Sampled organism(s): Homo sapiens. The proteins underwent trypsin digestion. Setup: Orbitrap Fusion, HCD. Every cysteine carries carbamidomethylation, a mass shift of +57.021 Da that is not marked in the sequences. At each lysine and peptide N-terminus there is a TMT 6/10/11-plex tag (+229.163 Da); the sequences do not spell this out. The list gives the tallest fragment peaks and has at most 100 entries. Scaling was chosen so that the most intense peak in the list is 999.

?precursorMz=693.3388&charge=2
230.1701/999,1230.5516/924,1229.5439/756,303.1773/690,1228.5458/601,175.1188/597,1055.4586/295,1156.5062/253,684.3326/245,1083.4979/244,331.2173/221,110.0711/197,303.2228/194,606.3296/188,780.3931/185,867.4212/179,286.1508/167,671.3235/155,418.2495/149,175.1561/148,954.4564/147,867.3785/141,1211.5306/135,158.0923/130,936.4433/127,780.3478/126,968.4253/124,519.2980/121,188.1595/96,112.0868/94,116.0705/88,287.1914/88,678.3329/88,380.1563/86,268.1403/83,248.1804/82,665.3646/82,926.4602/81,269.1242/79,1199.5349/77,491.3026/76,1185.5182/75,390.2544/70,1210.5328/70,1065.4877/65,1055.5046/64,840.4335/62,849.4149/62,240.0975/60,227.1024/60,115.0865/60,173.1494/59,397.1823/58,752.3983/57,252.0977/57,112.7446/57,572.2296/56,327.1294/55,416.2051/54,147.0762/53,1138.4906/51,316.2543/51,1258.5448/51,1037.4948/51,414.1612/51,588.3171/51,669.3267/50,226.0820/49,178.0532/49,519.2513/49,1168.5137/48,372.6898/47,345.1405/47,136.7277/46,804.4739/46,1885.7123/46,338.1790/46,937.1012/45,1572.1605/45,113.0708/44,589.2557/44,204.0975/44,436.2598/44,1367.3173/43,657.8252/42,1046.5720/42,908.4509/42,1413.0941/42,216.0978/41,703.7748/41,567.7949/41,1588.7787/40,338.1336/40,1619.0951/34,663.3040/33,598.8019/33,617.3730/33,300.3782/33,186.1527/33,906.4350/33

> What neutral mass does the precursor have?
From (m/z − 1.00728) × 2 we get 1384.663 Da.

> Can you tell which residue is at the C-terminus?
Arginine, symbol R.

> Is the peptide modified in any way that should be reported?
No, nothing to report.

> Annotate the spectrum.
175.1188 (y1 +R), 303.1773 (y2 +Q), 519.2513 (y4 +SE), 780.3478 (y7 +SSS), 867.3785 (y8 +S), 968.4253 (y9 +T), 1055.4586 (y10 +S), 331.2173 (b1 +T), 418.2495 (b2 +S), 519.2980 (b3 +T), 606.3296 (b4 +S), 780.3931 (b6 +SS), 867.4212 (b7 +S), 954.4564 (b8 +S), 1083.4979 (b9 +E), 158.0923 (y1-NH3), 286.1508 (y2-NH3), 589.2557 (y5-NH3), 588.3171 (b4-H2O), 849.4149 (b7-H2O), 936.4433 (b8-H2O), 1065.4877 (b9-H2O), 303.2228 (a1), 390.2544 (a2), 491.3026 (a3), 752.3983 (a6), 926.4602 (a8), 1055.5046 (a9), 684.3326 (p-H2O²⁺), 327.1294 (internal SEQ-H2O), 345.1405 (internal SEQ), 112.0868 (R-NH3 immonium), 230.1701 (cleaved tag)

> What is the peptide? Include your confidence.
TSTSSSSSEQR (99%)

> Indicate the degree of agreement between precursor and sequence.
-0.2 ppm, based on a calculated m/z of 693.3389.